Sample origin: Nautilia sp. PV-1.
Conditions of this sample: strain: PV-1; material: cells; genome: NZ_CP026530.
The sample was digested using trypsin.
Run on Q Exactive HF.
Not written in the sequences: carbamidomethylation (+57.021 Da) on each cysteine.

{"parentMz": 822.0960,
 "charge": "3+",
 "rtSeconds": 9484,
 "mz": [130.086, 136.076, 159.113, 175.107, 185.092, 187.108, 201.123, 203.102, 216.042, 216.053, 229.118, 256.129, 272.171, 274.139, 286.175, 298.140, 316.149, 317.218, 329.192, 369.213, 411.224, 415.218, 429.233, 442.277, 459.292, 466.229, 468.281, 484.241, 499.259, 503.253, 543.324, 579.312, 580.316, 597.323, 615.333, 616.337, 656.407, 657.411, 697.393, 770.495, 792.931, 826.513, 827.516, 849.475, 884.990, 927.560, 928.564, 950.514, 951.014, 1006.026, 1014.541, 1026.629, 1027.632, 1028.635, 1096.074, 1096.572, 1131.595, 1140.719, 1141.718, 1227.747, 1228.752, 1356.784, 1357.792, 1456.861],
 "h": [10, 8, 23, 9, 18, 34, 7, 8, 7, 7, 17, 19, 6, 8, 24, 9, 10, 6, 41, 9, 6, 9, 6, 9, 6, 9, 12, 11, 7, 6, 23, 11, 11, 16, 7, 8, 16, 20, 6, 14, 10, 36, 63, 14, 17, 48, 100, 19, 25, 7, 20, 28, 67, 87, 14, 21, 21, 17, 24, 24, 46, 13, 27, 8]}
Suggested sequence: TTAYQMAIAIRDEVEALEAAGIK - 0.90
Bonds covered: 9 of 22
Source protein: 5-methyltetrahydropteroyltriglutamate--homocysteine methyltransferase (metE, B9L8D5)
Protein positions: 568-590
Fragment annotation: 951.01 -> y18 2+ isotope, 159.11 -> y3 2+, 1096.57 -> y20 2+ isotope, 1131.60 -> y21 2+, 1014.54 -> y19 2+, 950.51 -> y18 2+, 256.13 -> b3-H2O, 185.09 -> b2-H2O, 884.99 -> y17 2+, 1096.07 -> y20 2+, 849.48 -> y16 2+, 130.09 -> y1-NH3, 792.93 -> y15 2+, 175.11 -> a2, 274.14 -> b3, 136.08 -> imm Y, 203.10 -> b2, 1006.03 -> y19-NH3 2+, 459.29 -> y5, 317.22 -> y3
Looks chimeric with: SVVESLVTGLLTIGPR, 2+, precursor 820.98. Ions: 187.11 -> b2, 272.17 -> y2, 286.18 -> b3, 329.19 -> y3, 415.22 -> b4, 442.28 -> y4, 543.32 -> y5, 615.33 -> b6, 656.41 -> y6, 826.51 -> y8, 927.56 -> y9, 1026.63 -> y10